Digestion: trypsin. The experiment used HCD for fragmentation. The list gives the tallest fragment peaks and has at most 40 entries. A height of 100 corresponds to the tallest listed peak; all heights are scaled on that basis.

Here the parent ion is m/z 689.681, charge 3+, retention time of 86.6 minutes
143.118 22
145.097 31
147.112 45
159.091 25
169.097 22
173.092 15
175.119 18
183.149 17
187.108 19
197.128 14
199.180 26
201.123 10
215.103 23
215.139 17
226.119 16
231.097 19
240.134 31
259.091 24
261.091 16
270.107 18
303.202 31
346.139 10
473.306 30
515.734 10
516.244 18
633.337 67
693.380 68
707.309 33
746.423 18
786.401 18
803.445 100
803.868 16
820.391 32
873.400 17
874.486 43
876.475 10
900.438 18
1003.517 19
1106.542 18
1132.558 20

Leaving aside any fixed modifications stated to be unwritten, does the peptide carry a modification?
Yes, carbamidomethylation on C14.

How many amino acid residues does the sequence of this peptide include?
A total of 19 residues.

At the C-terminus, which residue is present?
Residue: lysine (K).

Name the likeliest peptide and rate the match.
1. QKFEIGTMEEAGIC(cam)GLGVK - 99%

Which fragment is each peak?
147.112 = y1, 303.202 = y3, 473.306 = y5, 633.337 = y6, 746.423 = y7, 803.445 = y8, 874.486 = y9, 1003.517 = y10, 1132.558 = y11, 240.134 = b2-NH3, 516.244 = b4-NH3, 786.401 = b7-H2O, 231.097 = EE-CO internal, 259.091 = EE internal, 261.091 = ME internal

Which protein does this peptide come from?
Gamma-taxilin (TXLNG, Q9NUQ3), residues 33 to 51.

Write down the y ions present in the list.
y1, y3, y5, y6, y7, y8, y9, y10 and y11.

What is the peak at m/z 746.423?
m/z 746.423, ion y7, the last 7 residues (ICGLGVK), charge 1+.

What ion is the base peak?
The ion y8 gives the peak at m/z 803.445; it corresponds to the last 8 residues (GICGLGVK), charge 1+.